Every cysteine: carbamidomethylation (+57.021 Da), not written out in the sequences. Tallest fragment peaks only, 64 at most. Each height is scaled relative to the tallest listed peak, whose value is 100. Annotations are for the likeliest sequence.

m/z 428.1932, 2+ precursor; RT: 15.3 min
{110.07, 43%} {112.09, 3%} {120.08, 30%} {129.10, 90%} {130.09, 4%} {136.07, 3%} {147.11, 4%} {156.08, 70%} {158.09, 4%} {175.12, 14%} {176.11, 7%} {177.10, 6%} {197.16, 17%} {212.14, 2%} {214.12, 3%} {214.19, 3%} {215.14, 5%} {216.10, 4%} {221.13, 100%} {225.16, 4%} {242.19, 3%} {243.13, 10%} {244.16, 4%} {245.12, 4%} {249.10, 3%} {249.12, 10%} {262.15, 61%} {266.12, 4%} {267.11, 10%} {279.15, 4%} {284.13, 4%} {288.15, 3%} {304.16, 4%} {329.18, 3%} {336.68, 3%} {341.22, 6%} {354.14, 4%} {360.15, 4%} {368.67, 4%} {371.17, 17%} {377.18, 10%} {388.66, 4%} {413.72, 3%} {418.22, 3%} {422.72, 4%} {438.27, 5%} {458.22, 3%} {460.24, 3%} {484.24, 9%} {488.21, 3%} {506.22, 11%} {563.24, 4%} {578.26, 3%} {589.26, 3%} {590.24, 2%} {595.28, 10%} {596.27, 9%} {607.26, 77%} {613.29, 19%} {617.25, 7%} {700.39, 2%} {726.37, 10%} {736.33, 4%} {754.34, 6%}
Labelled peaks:
- y1 +R, 175.12
- y2 +S, 262.15
- y3 +D, 377.18
- y4 +E, 506.22
- y5 +T, 607.26
- y6 +F, 754.34
- b2 +TF, 249.12
- y1-NH3, 158.09
- y2-NH3, 245.12
- y3-NH3, 360.15
- y4-H2O, 488.21
- y5-H2O, 589.26
- y5-NH3, 590.24
- y6-H2O++, 368.67
- a2, 221.13
- immonium R-NH3, 112.09
- immonium F, 120.08
Best candidate: TFTEDSR (confidence 0.99)
Chemical formula: C35H54N10O15
Observed mass: 854.372 Da
Order taken from the database: none

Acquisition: Protease: trypsin. Instrument: Orbitrap Exploris 480 (fragmentation by HCD).